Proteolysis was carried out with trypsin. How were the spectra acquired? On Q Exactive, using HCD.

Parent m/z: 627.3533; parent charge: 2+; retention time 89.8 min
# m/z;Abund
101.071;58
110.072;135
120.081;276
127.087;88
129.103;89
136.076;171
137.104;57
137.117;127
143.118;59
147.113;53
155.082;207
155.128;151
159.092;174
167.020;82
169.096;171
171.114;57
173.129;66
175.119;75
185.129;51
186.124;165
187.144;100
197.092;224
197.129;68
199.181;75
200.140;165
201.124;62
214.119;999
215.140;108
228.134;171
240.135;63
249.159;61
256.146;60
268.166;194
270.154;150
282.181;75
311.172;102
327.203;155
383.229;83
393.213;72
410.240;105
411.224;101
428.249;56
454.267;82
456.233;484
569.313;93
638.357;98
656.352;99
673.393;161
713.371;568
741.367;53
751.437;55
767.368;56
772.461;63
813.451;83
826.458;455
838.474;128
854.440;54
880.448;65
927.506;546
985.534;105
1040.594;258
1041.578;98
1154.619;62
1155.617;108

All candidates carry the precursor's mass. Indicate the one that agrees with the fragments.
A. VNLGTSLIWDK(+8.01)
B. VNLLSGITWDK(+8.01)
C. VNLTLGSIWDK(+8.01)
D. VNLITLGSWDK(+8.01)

Option C.

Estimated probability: 0.99
Matched peaks:
137.12 → y1-18
143.12 → int(LG-28)
155.13 → y1
159.09 → immonium W
171.11 → int(LG)
173.13 → int(SI-28)
186.12 → a2
187.14 → int(LT-28)
197.09 → b2-17
197.13 → int(LT-18)
200.14 → int(NL-28)
201.12 → int(SI)
214.12 → b2
215.14 → int(LT)
228.13 → int(NL)
270.15 → y2
327.20 → b3
410.24 → b4-18
411.22 → b4-17
428.25 → b4
456.23 → y3
569.31 → y4
656.35 → y5
713.37 → y6
826.46 → y7
927.51 → y8
1040.59 → y9
1154.62 → y10